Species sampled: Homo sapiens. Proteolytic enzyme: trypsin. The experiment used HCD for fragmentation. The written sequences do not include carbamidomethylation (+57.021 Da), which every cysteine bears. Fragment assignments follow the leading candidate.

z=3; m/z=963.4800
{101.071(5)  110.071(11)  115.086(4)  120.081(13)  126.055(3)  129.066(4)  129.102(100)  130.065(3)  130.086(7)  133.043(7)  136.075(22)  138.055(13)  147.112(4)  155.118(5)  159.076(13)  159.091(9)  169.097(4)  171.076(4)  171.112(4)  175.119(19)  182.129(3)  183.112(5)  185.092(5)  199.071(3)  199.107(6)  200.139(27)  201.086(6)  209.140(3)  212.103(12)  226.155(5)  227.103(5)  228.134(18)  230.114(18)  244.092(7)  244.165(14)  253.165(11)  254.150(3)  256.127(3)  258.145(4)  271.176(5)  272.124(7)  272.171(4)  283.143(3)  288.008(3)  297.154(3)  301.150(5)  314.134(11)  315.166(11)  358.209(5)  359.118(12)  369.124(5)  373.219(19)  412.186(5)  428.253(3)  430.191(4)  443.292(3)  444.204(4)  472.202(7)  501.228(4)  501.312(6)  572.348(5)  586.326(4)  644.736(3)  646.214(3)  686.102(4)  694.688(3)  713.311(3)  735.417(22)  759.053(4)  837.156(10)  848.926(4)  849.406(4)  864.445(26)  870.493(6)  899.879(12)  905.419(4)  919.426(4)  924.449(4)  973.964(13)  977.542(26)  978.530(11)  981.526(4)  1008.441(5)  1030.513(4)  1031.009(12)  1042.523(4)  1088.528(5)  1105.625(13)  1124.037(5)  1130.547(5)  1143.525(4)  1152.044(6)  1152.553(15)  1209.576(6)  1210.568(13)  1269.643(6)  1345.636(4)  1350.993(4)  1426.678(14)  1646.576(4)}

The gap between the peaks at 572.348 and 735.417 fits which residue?
Between the peaks lies a gap of 163.069, matching tyrosine (Y), for which the residue mass is 163.063.

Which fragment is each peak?
imm(C(cam)) 133.04
imm(Y) 136.08
y1 175.12
b2-H2O 182.13
b2-NH3 183.11
b2 200.14
internal N[+0.9840]GA 244.09
b3-H2O 253.17
b3-NH3 254.15
b3 271.18
b4 358.21
internal N[+0.9840]GAD 359.12
y3 373.22
y4 501.31
y5 572.35
b6 586.33
y6 735.42
y14²⁺ 848.93
y7 864.45
y16²⁺ 973.96
y8 977.54
y17²⁺ 1030.51
b11-NH3 1088.53
y9 1105.63
y20²⁺ 1152.04
y20²⁺ 13C 1152.55
y21²⁺ 1209.58

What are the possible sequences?
AKASLN[+0.9840]GADIYSGCCTLKIEYAKPTR
Reliability: 0.99
Also possible: none found

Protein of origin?
Heterogeneous nuclear ribonucleoprotein L (HNRNPL, P14866), residues 247 to 272.

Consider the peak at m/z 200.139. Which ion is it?
mz=200.139; ion=b2; description=the first 2 residues (AK), charge 1+

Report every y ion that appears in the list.
y1, y3, y4, y5, y6, y7, y8, y9, y14, y16, y17, y20 and y21.

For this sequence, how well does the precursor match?
The error is -0.9 ppm relative to the theoretical m/z of 963.4809.